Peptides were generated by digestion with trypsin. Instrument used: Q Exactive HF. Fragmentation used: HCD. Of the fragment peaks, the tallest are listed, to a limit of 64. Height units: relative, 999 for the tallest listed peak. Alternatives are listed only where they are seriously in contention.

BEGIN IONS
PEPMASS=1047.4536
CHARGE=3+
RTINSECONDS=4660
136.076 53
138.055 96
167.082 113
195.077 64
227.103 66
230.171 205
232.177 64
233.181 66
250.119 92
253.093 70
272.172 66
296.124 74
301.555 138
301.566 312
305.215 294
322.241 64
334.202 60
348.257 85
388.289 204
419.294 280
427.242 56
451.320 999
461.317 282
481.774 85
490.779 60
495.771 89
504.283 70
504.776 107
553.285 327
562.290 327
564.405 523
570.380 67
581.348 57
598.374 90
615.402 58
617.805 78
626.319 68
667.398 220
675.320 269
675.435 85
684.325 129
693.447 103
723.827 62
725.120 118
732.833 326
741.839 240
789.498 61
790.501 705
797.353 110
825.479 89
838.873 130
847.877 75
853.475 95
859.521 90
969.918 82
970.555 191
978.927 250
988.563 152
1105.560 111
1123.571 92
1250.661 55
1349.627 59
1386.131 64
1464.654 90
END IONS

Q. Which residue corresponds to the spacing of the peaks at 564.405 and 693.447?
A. For a gap of 129.042, the match is glutamate (E), with residue mass 129.043.

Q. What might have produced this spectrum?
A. (tmtpro)-RHS(ph)WHDEDDETFDES(ph)PELK(tmtpro) (0.99)

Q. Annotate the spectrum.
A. 451.32 = y(1); 790.50 = y(4); 564.41 = y(2); 553.29 = b(6)-H3PO4 2+; 732.83 = b(9)-H3PO4 2+; 305.22 = whole tag; 461.32 = b(1); 675.32 = b(8)-H3PO4 2+; 978.93 = b(13)-H3PO4 2+; 667.40 = b(3)-H3PO4; 988.56 = y(6)-H3PO4; 838.87 = y(11)-NH3 2+; 1105.56 = b(6)-H3PO4; 797.35 = b(10)-H3PO4 2+; 693.45 = y(3); 853.48 = b(4)-H3PO4; 1464.65 = b(9)-H3PO4; 859.52 = y(5)-H3PO4; 598.37 = b(2); 495.77 = b(5)-H3PO4 2+; 675.44 = y(3)-H2O; 617.81 = b(7)-H3PO4 2+; 847.88 = b(11)-H3PO4 2+; 253.09 = int(HD); 570.38 = a(2); 227.10 = int(PE); 334.20 = b(3)-H3PO4 2+; 1349.63 = b(8)-H3PO4; 581.35 = b(2)-NH3; 427.24 = b(4)-H3PO4 2+; 1250.66 = y(8)-H3PO4

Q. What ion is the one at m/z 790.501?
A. The peak at m/z 790.501 is the ion y(4), which here means the last 4 residues (PELK), charge 1+.